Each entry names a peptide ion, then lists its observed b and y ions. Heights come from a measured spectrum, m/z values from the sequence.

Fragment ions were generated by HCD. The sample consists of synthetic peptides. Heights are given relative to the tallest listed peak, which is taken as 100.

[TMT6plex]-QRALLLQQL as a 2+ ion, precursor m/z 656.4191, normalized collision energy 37
132.102 <8.0> [y1]
260.160 <14.0> [y2]
349.729 <12.0> [b4++]
358.229 <4.0> [b1]
388.219 <3.0> [y3]
406.271 <37.0> [b5++]
462.813 <42.0> [b6++]
501.303 <2.0> [y4]
514.330 <7.0> [b2]
526.843 <100.0> [b7++]
585.367 <3.0> [b3]
590.872 <60.0> [b8++]
698.451 <10.0> [b4]
811.535 <27.0> [b5]
924.619 <34.0> [b6]
954.609 <3.0> [y8]
1052.678 <31.0> [b7]
1180.736 <2.0> [b8]

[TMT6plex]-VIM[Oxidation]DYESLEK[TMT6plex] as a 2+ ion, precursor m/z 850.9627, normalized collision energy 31
329.239 <89.0> [b1]
376.276 <61.0> [y1]
442.323 <50.0> [b2]
505.318 <29.0> [y2]
589.358 <6.0> [b3]
618.402 <11.0> [y3]
704.385 <50.0> [b4]
705.434 <47.0> [y4]
834.477 <18.0> [y5]
867.448 <6.0> [b5]
996.491 <23.0> [b6]
997.540 <100.0> [y6]
1083.523 <4.0> [b7]
1112.567 <23.0> [y7]
1196.607 <7.0> [b8]
1259.603 <19.0> [y8]
1325.650 <20.0> [b9]
1372.687 <30.0> [y9]

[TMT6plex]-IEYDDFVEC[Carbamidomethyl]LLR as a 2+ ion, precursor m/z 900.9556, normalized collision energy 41
175.119 <80.0> [y1]
288.203 <11.0> [y2]
343.254 <42.0> [b1]
401.287 <10.0> [y3]
472.297 <49.0> [b2]
561.318 <41.0> [y4]
635.360 <10.0> [b3]
690.360 <8.0> [y5]
750.387 <26.0> [b4]
789.429 <7.0> [y6]
865.414 <100.0> [b5]
936.497 <59.0> [y7]
1012.482 <51.0> [b6]
1051.524 <33.0> [y8]
1111.551 <15.0> [b7]
1166.551 <6.0> [y9]
1240.594 <13.0> [b8]
1329.614 <11.0> [y10]
1400.624 <3.0> [b9]
1458.657 <9.0> [y11]

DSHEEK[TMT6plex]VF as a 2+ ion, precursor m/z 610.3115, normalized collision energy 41
166.086 <10.0> [y1]
340.125 <50.0> [b3]
469.168 <31.0> [b4]
478.238 <19.0> [b6++]
509.282 <12.0> [y6++]
598.210 <17.0> [b5]
622.413 <40.0> [y3]
751.455 <73.0> [y4]
880.498 <100.0> [y5]